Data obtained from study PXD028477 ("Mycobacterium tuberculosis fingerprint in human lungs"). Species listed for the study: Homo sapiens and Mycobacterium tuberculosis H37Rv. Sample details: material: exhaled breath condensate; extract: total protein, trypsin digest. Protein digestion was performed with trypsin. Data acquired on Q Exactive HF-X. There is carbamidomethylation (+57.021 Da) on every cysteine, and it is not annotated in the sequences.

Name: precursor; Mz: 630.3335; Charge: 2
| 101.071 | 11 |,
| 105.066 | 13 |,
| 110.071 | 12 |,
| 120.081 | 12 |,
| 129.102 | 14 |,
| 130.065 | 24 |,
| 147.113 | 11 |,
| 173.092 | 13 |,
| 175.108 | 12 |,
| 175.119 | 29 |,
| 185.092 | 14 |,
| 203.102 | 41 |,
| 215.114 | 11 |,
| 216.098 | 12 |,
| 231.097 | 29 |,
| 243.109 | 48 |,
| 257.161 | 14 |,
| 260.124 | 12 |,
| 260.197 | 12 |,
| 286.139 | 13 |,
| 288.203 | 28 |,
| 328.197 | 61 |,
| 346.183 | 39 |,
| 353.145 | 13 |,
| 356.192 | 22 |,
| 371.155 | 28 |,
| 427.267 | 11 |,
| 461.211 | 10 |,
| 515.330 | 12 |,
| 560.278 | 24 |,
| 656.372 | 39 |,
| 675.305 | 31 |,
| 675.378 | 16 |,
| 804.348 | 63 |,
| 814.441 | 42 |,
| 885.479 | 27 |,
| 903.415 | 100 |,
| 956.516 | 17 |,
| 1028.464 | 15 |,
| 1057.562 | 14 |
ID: TTTAAGTPGVDLR
Assignment confidence: near certain
Monoisotopic mass: 1258.6517 Da | Precursor mass error: +0.6 ppm | Share of listed intensity explained: 29% | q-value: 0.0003 | Measured neutral mass: 1258.652 Da | Residues the ladder does not order: G6-T7, P8-D11
Ion assignments:
- a2, 175.11
- y1, 175.12
- b2-H2O, 185.09
- b2, 203.10
- b3-H2O, 286.14
- y2, 288.20
- y6, 656.37
- y8, 814.44
- y9, 885.48
- y10, 956.52
- y11, 1057.56